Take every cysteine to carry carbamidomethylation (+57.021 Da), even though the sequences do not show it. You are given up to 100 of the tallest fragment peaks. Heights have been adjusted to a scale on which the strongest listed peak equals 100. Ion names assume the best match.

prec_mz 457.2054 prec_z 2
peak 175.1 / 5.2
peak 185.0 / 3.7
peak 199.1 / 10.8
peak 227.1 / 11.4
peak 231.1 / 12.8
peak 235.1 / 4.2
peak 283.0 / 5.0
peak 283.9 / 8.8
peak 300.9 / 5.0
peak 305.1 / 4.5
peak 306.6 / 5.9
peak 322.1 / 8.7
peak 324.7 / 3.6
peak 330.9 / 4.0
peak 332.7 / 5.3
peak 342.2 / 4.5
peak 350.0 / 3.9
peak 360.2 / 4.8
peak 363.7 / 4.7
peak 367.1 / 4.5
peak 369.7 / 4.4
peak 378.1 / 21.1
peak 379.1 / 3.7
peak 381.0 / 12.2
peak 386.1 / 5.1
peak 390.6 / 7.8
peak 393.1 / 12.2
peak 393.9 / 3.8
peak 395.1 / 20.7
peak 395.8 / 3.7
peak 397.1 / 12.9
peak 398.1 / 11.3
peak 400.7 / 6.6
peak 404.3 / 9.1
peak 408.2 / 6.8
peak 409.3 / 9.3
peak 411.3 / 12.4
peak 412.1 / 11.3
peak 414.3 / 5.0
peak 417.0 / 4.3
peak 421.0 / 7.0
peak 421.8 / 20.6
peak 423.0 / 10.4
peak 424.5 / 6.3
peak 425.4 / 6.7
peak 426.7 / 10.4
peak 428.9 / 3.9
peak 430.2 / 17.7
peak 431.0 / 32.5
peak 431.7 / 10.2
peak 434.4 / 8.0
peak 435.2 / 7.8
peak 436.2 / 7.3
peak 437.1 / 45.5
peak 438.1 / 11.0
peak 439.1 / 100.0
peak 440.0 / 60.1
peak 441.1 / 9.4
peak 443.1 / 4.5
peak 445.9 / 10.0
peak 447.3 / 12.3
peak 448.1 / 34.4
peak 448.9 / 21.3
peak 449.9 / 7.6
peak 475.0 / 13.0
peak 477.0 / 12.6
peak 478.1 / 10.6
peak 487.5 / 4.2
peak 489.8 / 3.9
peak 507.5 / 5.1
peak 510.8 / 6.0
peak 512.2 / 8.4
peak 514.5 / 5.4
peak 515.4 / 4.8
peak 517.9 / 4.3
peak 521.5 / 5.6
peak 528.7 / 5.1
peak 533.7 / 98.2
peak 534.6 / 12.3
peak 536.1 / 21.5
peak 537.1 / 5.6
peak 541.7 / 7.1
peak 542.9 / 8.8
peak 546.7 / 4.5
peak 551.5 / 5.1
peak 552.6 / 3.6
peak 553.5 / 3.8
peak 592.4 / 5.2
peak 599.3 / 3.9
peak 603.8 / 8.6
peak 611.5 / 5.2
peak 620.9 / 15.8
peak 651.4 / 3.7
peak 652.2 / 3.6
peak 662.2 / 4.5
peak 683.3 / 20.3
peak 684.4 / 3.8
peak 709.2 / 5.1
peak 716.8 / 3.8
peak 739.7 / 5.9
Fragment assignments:
175.1,y1 +R
322.1,y2 +F
437.1,y3 +D
536.1,y4 +V
683.3,y5 +F
231.1,b2 +DD
378.1,b3 +F
477.0,b4 +V
350.0,a3
448.1,parent-H2O 2+
379.1,b3 isotope
438.1,y3 isotope
537.1,y4 isotope
684.4,y5 isotope
Sequences that fit: {"DDFVDFR": "good"}
PTMs: none
Molecular formula: C41H56N10O14
Error: -1.6 ppm
Cleavages seen: 5 of 6
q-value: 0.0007
Neutral mass: 912.396 Da
Residues whose order the peaks leave open: none

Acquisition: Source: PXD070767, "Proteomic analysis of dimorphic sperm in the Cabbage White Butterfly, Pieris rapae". Sample species: Pieris rapae rapae. Conditions of this sample: health: wild-caught adult male. The proteins were cleaved with trypsin. The instrument was Orbitrap Fusion Lumos, and the fragmentation method was CID. Fragment m/z values are accurate only to about 0.5.